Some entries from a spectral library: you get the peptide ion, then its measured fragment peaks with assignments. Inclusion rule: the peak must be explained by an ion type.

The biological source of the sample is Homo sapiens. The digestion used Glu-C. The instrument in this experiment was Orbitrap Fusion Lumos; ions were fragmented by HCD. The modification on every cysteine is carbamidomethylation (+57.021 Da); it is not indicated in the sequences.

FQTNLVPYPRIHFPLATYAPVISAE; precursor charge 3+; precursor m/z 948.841
[110.071, 91] <imm(H)>
[120.081, 489] <imm(F)>
[131.081, 165] <SA-CO internal>
[136.076, 199] <imm(Y)>
[148.060, 711] <y1>
[159.076, 191] <SA internal>
[169.134, 296] <VP-CO internal>
[197.129, 328] <VP internal>
[201.123, 91] <IS internal>
[219.098, 463] <y2>
[228.134, 85] <NL internal>
[259.108, 97] <b2-NH3>
[276.134, 423] <b2>
[282.182, 89] <PLA internal>
[306.130, 210] <y3>
[310.213, 117] <LVP internal>
[329.182, 199] <TNL internal>
[377.183, 88] <b3>
[419.215, 122] <y4>
[428.251, 99] <TNLV internal>
[491.226, 97] <b4>
[604.309, 173] <b5>
[615.335, 176] <y6>
[703.376, 205] <b6>
[912.497, 136] <b15 2+>
[989.538, 206] <b17-H2O 2+>
[998.543, 205] <b17 2+>
[1071.072, 171] <b18-H2O 2+>
[1071.571, 281] <y19 2+>
[1080.073, 224] <b18 2+>
[1106.592, 87] <b19-H2O 2+>
[1107.086, 237] <b19-NH3 2+>
[1115.594, 1000] <b19 2+>
[1213.654, 305] <b21 2+>
[1466.789, 122] <b12>
[1613.852, 167] <b13>
Confidence in the match: almost certain, 99%

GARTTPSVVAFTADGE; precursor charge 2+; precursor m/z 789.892
[120.081, 385] <imm(F)>
[148.060, 345] <y1>
[187.071, 146] <y2-H2O>
[205.082, 228] <y2>
[288.119, 212] <TAD internal>
[302.098, 122] <y3-H2O>
[320.108, 212] <y3>
[373.135, 159] <y4-H2O>
[385.712, 126] <b8 2+>
[391.147, 193] <y4>
[435.246, 296] <b9 2+>
[470.765, 396] <b10 2+>
[487.263, 127] <b5>
[492.195, 188] <y5>
[770.414, 524] <b8>
[841.489, 310] <a9>
[869.484, 846] <b9>
[912.524, 156] <a10>
[940.521, 1000] <b10>
[1059.594, 292] <a11>
[1087.589, 562] <b11>
[1188.638, 245] <b12>
Confidence in the match: almost certain, 99%

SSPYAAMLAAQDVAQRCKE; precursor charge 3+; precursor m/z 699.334
[136.076, 354] <imm(Y)>
[147.077, 220] <a2>
[148.061, 429] <y1>
[332.161, 250] <PYA internal>
[602.792, 194] <y10 2+>
[641.314, 471] <y17 3+>
[641.649, 609] <y17 3+ isotope>
[694.853, 196] <y12 2+>
[760.373, 260] <y13 2+>
[791.384, 192] <y6>
[795.892, 532] <y14 2+>
[831.411, 812] <y15 2+>
[831.912, 1000] <y15 2+ isotope>
[890.454, 276] <y7>
[912.942, 573] <y16 2+>
[961.470, 391] <y17 2+>
[1133.540, 217] <y9>
[1204.574, 318] <y10>
[1275.613, 286] <y11>
Confidence in the match: almost certain, 99%

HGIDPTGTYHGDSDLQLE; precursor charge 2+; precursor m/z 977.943
[110.072, 428] <imm(H)>
[148.061, 101] <y1>
[195.088, 398] <b2>
[242.150, 93] <LQ internal>
[261.145, 86] <y2>
[290.162, 155] <b3-H2O>
[308.172, 227] <b3>
[371.193, 91] <y3-H2O>
[389.204, 54] <y3>
[423.199, 1000] <b4>
[626.273, 62] <b12 2+>
[657.302, 53] <PTGTYH internal>
[718.297, 49] <b14-H2O 2+>
[727.303, 440] <b14 2+>
[727.804, 647] <b14 2+ isotope>
[761.349, 46] <b8-H2O>
[779.365, 58] <b8>
[783.846, 259] <b15 2+>
[784.347, 352] <b15 2+ isotope>
[838.869, 51] <b16-H2O 2+>
[839.370, 132] <b16-NH3 2+>
[847.874, 332] <b16 2+>
[904.416, 58] <b17 2+>
[914.433, 49] <a9>
[924.420, 48] <b9-H2O>
[942.431, 120] <b9>
[969.436, 96] <precursor-NH3 2+>
[1013.452, 68] <y9>
[1079.489, 140] <b10>
[1176.513, 46] <y10>
[1453.592, 84] <b14>
[1454.600, 99] <b14 isotope>
[1515.668, 81] <y14-NH3>
[1532.680, 124] <y14>
[1566.673, 45] <b15>
Confidence in the match: almost certain, 99%

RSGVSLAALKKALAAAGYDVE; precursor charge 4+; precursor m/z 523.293
[130.050, 291] <y1-H2O>
[136.076, 196] <imm(Y)>
[148.061, 1000] <y1>
[157.134, 74] <LA-CO internal>
[173.129, 51] <SL-CO internal>
[185.129, 96] <LA internal>
[201.123, 130] <SL internal>
[229.119, 193] <y2-H2O>
[247.129, 61] <y2>
[279.098, 61] <YD internal>
[336.120, 57] <GYD internal>
[336.196, 90] <b7 2+>
[369.250, 52] <LAAL internal>
[371.715, 50] <b8 2+>
[407.157, 64] <AGYD internal>
[487.262, 63] <b5>
[600.347, 131] <b6>
[615.350, 493] <b19 3+>
[648.413, 74] <b13 2+>
[671.384, 141] <b7>
[683.930, 111] <b14 2+>
[719.449, 178] <b15 2+>
[742.421, 168] <b8>
[754.968, 109] <b16 2+>
[783.479, 195] <b17 2+>
[855.505, 101] <b9>
[922.523, 240] <b19 2+>
Confidence in the match: almost certain, 99%